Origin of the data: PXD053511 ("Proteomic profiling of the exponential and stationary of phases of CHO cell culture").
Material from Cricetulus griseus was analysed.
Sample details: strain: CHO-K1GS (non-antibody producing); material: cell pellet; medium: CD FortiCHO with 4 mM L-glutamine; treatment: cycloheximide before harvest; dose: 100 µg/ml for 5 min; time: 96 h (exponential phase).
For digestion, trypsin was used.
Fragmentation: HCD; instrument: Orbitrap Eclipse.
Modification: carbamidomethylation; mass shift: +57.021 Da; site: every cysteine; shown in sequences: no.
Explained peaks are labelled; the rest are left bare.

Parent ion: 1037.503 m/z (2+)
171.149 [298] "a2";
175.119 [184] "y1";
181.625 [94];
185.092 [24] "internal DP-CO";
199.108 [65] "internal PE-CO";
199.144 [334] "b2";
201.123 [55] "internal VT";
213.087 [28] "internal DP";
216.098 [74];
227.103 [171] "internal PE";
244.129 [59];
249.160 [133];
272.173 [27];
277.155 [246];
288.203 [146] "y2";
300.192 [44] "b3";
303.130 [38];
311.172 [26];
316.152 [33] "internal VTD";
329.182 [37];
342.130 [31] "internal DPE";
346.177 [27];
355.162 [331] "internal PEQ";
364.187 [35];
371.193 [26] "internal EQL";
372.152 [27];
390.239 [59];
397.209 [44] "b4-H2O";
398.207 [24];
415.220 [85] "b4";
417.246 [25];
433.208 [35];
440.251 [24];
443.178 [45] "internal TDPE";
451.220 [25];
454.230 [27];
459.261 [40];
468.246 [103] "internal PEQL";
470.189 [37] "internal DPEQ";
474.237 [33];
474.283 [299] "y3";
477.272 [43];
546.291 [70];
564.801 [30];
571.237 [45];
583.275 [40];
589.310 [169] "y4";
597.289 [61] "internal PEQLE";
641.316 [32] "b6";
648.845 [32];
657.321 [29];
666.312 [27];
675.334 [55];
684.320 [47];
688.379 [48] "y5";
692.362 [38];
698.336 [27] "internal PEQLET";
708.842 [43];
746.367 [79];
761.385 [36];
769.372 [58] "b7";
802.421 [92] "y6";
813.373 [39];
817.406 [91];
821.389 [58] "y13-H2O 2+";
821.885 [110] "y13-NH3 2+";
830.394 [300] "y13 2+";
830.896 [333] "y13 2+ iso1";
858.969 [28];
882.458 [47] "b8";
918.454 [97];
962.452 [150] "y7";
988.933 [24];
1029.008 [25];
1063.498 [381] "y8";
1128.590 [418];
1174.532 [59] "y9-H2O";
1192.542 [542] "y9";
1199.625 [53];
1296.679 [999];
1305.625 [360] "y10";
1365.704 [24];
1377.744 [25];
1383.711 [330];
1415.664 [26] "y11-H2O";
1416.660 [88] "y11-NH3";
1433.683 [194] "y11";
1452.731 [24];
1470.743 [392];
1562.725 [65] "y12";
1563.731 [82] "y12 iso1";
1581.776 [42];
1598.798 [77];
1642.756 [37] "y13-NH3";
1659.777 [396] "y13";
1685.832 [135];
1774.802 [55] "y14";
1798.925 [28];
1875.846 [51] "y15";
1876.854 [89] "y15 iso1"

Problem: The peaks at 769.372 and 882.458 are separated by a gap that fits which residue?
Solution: Difference 113.086, in line with leucine or isoleucine (L/I) (residue mass 113.084).

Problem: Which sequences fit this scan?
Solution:
1. VVTDPEQLETCNVDWLR | 0.99
Probable co-eluting peptide: YLLSQSSPAPLTAAEEELR, 2+, precursor 1038.04. Ions: b2 277.155, b3 390.239, y3 417.246, b4 477.272, y4 546.291, y5 675.334, b6 692.362, y6 746.367, y7 817.406, y8 918.454, y10 1128.590, y11 1199.625, y12 1296.679, y13 1383.711, y14 1470.743, y15 1598.798, y16 1685.832, y17 1798.925